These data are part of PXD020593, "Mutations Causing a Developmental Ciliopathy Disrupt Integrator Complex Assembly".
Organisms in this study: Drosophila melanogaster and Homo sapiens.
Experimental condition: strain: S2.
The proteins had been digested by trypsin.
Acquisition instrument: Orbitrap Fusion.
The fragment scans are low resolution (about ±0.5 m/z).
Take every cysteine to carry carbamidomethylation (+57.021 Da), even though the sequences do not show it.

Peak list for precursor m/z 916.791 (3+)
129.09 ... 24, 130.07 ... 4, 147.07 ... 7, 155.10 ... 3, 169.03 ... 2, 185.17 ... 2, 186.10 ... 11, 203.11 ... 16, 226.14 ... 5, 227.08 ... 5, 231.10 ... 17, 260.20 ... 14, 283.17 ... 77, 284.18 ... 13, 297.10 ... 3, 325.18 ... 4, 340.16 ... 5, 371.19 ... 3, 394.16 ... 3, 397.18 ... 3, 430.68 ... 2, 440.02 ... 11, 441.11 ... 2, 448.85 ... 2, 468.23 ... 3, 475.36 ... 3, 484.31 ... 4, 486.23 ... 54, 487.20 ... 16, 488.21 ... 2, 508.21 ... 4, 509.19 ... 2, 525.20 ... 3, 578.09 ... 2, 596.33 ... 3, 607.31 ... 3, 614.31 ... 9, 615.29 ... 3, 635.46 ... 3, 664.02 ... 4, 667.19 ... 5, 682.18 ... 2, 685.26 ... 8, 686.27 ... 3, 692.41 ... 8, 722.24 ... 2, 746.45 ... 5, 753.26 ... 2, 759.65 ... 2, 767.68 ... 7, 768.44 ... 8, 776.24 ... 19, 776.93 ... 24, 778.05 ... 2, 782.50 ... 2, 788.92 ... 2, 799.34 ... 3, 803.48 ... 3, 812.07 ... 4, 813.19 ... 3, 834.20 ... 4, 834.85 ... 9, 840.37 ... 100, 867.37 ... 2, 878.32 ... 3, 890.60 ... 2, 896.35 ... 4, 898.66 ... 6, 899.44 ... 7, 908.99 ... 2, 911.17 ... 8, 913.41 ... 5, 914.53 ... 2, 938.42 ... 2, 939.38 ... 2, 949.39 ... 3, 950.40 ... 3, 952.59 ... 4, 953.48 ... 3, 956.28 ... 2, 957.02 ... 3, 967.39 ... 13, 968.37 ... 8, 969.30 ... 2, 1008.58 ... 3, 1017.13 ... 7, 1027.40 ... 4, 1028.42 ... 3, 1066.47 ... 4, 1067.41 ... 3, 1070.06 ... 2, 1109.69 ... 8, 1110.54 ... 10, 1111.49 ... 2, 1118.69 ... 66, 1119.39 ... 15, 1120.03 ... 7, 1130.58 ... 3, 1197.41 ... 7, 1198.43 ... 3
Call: TEPGKPGAVDSSAPAGGNQNNNAKPEIK
Estimated confidence: 99%
PTMs: none; Calculated mass: 2747.3474 Da; Bond coverage: 14 of 27; Species: Drosophila melanogaster; Observed mass: 2747.351 Da; Order not shown by the fragments: T1-E2, P3-K5, A8-A13, P14-A15, G16-Q19, P25-E26
Labelled peaks: 129.09 (y1-H2O) | 147.07 (y1) | 203.11 (a2) | 231.10 (b2) | 260.20 (y2) | 371.19 (y3-H2O) | 486.23 (y4) | 487.20 (y4 isotope) | 596.33 (y5-H2O) | 614.31 (y5) | 615.29 (y5 isotope) | 667.19 (b7) | 685.26 (y6) | 686.27 (y6 isotope) | 692.41 (y13++) | 776.24 (y15++) | 799.34 (y7) | 840.37 (y26+++) | 911.17 (parent-H2O+++) | 913.41 (y8) | 914.53 (y8 isotope) | 1027.40 (y9) | 1028.42 (y9 isotope) | 1070.06 (y22++) | 1118.69 (y23++) | 1197.41 (b13) | 1198.43 (b13 isotope)